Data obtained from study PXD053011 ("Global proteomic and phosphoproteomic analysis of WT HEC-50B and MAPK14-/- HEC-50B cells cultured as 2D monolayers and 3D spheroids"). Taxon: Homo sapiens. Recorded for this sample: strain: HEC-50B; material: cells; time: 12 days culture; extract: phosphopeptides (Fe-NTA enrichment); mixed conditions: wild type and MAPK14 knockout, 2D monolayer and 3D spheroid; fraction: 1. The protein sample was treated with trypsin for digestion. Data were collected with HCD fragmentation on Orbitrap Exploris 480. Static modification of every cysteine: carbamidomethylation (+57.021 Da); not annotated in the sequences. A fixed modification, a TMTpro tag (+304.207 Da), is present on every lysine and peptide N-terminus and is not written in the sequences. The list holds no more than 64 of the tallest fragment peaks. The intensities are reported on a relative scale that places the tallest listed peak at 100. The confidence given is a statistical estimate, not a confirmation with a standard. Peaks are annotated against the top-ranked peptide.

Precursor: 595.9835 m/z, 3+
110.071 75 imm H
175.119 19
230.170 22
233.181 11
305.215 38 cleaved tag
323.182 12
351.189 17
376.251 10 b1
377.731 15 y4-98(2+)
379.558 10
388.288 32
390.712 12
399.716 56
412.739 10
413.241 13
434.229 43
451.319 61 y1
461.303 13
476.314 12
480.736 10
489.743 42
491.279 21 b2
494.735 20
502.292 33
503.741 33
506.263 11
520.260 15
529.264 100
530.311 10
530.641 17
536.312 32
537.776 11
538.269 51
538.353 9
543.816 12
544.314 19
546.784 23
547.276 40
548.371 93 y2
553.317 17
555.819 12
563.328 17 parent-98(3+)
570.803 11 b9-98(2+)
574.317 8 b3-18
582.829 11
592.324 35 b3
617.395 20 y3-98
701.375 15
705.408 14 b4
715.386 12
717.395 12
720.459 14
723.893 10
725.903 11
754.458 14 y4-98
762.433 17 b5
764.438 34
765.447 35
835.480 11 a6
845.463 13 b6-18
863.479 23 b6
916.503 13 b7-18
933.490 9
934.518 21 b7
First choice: ADTLGTAHS(+79.97)PK
Probability: 99%
Mods: phosphorylation on S9
Molecular formula: C62[13C]14H127N16[15N]4O26P
Calculated monoisotopic mass: 1784.9319 Da
Cleavages seen: 9 of 10
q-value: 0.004
Source protein: Probable E3 ubiquitin-protein ligase IRF2BPL (IRF2BPL, Q9H1B7)
Residues: 631-641
Observed mass: 1784.929 Da
Peptide ends: one end was not made by the enzyme
Order not shown by the fragments: H8-S9